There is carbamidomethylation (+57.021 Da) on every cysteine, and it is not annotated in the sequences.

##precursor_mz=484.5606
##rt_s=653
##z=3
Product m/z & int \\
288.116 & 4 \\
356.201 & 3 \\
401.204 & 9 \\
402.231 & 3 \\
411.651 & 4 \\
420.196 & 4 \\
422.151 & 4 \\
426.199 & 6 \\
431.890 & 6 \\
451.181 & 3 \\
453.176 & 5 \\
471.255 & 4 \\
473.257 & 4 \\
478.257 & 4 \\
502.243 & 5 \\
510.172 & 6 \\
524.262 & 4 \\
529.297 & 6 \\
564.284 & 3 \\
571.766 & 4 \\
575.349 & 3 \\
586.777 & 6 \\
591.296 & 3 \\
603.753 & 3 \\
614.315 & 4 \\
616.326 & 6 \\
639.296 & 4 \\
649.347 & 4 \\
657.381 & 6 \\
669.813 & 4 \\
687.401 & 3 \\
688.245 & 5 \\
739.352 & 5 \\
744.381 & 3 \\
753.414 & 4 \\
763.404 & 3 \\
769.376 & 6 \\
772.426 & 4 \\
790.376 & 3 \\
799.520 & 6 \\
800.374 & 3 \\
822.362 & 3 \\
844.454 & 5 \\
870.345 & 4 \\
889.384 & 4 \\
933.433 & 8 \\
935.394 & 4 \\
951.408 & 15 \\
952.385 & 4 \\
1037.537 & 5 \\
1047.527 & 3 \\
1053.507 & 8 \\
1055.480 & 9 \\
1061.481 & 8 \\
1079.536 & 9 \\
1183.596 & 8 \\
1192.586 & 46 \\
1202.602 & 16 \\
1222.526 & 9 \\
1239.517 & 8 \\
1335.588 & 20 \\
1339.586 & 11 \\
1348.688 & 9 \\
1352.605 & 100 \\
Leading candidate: VCFNCNKKPGDL - 75%
Measured neutral mass: 1450.660 Da
Labelled peaks: 401.204: y4, 529.297: y5, 657.381: y6, 1192.586: y10, 1352.605: y11, 753.414: y7-H2O, 1335.588: y11-NH3, 422.151: CFN internal

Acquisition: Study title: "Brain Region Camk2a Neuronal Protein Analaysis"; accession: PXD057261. Organism(s): Mus musculus. Experimental condition: extract: BONCAT-labelled protein enrichment (DBCO beads). Digestion of the proteins employed trypsin. Acquisition instrument: timsTOF Pro.